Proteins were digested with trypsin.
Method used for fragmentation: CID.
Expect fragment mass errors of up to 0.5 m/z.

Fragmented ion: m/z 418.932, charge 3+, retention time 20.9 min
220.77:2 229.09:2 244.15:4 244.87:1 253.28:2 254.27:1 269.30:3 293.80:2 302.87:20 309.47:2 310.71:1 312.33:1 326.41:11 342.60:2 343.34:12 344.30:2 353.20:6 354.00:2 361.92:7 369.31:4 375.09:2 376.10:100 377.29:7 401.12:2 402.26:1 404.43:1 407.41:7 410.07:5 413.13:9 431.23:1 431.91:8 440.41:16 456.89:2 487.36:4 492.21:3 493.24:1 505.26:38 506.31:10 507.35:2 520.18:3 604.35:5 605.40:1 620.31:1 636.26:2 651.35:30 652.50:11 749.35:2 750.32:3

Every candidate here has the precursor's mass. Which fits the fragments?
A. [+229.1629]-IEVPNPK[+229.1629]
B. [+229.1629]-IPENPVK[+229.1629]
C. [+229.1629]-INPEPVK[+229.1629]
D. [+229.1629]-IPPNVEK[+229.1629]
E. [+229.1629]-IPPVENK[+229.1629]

Chosen: D ([+229.1629]-IPPNVEK[+229.1629]).

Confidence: confident
Assigned peaks: 253.28 (y2(2+)), 302.87 (y3(2+)), 326.41 (b4(2+)), 343.34 (b1), 376.10 (y1), 377.29 (y1 isotope), 413.13 (prec-18(3+)), 440.41 (b6(2+) or b2), 456.89 (y6(2+)), 505.26 (y2), 506.31 (y2 isotope), 604.35 (y3), 605.40 (y3 isotope), 651.35 (b4), 652.50 (b4 isotope), 750.32 (b5)